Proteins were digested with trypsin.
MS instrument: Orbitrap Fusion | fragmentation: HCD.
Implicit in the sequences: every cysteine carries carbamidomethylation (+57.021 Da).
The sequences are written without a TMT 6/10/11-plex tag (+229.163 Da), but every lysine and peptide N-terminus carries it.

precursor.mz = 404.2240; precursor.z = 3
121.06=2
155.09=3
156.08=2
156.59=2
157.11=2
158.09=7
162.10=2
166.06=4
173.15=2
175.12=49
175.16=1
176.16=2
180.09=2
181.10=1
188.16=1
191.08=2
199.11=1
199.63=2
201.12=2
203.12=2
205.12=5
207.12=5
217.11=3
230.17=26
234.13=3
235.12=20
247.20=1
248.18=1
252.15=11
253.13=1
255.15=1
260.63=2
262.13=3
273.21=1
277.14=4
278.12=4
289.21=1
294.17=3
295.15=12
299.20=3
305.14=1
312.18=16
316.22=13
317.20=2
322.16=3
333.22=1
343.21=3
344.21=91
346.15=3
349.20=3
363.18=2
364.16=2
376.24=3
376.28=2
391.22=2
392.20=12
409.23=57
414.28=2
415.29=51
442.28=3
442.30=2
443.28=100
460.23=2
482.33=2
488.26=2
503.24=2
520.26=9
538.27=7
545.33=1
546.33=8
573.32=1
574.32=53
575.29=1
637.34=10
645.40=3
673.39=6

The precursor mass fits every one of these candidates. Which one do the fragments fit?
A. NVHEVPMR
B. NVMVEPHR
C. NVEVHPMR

Option B: NVMVEPHR.

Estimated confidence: secure, 99%
Assigned peaks: 443.28 b2; 344.21 b1; 409.23 y3; 574.32 b3; 415.29 a2; 175.12 y1; 230.17 tag ion; 235.12 internal PH; 312.18 y2; 316.22 a1; 295.15 y2-17; 392.20 y3-17; 637.34 y5; 520.26 y4-18; 546.33 a3; 158.09 y1-17; 538.27 y4; 673.39 b4; 207.12 internal PH-28; 205.12 y3^2; 346.15 internal EPH-18; 645.40 a4; 294.17 y2-18; 391.22 y3-18; 157.11 y1-18; 260.63 y4-18^2; 364.16 internal EPH; 156.59 y2^2